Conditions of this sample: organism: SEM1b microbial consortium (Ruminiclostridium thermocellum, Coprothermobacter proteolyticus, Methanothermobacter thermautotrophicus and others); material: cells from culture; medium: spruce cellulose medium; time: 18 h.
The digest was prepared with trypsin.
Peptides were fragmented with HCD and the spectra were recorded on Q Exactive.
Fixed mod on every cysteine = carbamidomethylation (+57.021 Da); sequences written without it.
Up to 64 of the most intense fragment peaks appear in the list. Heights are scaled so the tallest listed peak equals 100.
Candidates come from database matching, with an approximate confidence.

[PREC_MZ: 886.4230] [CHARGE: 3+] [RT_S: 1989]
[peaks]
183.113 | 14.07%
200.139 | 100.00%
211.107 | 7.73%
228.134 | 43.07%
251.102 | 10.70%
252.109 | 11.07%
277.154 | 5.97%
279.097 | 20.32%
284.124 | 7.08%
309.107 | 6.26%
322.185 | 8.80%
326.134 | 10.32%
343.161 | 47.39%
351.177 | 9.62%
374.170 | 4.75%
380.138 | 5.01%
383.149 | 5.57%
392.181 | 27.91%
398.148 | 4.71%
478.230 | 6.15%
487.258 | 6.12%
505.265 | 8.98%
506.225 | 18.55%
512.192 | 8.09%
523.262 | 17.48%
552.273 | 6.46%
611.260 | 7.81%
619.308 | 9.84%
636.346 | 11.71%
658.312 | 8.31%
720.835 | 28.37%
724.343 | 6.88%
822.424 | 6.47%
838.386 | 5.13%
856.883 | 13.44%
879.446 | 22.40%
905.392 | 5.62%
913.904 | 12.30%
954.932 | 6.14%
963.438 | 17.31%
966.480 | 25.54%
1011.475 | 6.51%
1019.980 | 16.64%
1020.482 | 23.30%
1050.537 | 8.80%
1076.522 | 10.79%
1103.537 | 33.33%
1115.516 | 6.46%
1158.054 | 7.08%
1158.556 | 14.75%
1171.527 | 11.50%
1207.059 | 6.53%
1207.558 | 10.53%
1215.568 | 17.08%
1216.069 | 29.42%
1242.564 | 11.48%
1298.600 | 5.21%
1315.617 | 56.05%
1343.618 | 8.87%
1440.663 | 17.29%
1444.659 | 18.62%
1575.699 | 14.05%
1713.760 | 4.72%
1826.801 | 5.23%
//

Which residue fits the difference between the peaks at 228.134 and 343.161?
It works out to 115.027, which fits aspartate (D) (residue mass 115.027).

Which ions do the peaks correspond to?
y2 322.185
y4 523.262
y5 636.346
y6 822.424
y7 879.446
y8 966.480
y9 1103.537
y9++ 552.273
y11 1315.617
y11++ 658.312
y12 1444.659
y13 1575.699
y14++ 856.883
y15 1826.801
y15++ 913.904
y16++ 963.438
y17++ 1019.980
y18++ 1076.522
y19++ 1158.054
y20++ 1215.568
b2 228.134
b3 343.161
b4 506.225
b5 619.308
y11-NH3 1298.600
y15-NH3++ 905.392
y16-NH3++ 954.932
y20-NH3++ 1207.059
b2-NH3 211.107
b3-NH3 326.134
a2 200.139
a4 478.230
int(DY-CO) 251.102
int(NH) 252.109
int(YL) 277.154
int(DY) 279.097
int(VNH) 351.177
int(HME-H2O) 380.138
int(NHM) 383.149
int(IDY) 392.181
int(HME) 398.148
int(IDYL) 505.265
int(NHME) 512.192
y17++ isotope 1020.482
y19++ isotope 1158.556
y20-NH3++ isotope 1207.558
y20++ isotope 1216.069

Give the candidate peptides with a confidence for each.
NIDYLIVNHMEPDHSGWISNFR (99%)